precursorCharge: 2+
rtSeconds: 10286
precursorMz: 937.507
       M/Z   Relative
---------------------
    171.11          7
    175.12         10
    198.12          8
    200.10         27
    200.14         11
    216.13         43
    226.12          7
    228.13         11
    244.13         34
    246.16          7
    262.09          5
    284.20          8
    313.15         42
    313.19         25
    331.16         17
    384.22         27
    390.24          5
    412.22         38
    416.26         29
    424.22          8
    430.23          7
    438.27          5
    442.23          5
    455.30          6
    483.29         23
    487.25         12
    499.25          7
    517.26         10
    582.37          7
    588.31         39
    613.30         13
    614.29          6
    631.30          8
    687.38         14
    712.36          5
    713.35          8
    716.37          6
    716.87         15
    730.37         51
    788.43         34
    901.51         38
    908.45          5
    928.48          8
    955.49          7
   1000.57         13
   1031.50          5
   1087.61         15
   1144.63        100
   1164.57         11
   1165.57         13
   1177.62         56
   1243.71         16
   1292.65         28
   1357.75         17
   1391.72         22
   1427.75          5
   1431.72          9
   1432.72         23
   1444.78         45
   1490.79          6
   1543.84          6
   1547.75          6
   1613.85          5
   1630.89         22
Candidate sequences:
* (cam)-SVSVSNVGSVLTVGDGIAR (prob. 50%)
* other (prob. 50%)
Neutral mass: 1872.999 Da
Assigned peaks: {"internal-GI": 171.11, "y1": 175.12, "a2": 216.13, "b2-H2O": 226.12, "b2": 244.13, "y2": 246.16, "b3-H2O": 313.15, "b3": 331.16, "b4-H2O": 412.22, "y4": 416.26, "b4": 430.23, "b5-H2O": 499.25, "b5": 517.26, "y6": 588.31, "b6-H2O": 613.30, "b6": 631.30, "y7": 687.38, "b7-H2O": 712.36, "b7-NH3": 713.35, "b7": 730.37, "y8": 788.43, "y9": 901.51, "b10-H2O": 955.49, "y10": 1000.57, "y11": 1087.61, "y12": 1144.63, "y13": 1243.71, "y14": 1357.75, "y15-NH3": 1427.75, "y15": 1444.78, "y16": 1543.84, "y17-NH3": 1613.85, "y17": 1630.89}

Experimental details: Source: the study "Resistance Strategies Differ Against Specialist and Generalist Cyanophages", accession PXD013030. Experimental condition: organism: Synechococcus; treatment: cyanophage infection. The protease used was trypsin. Measured on Q Exactive (HCD).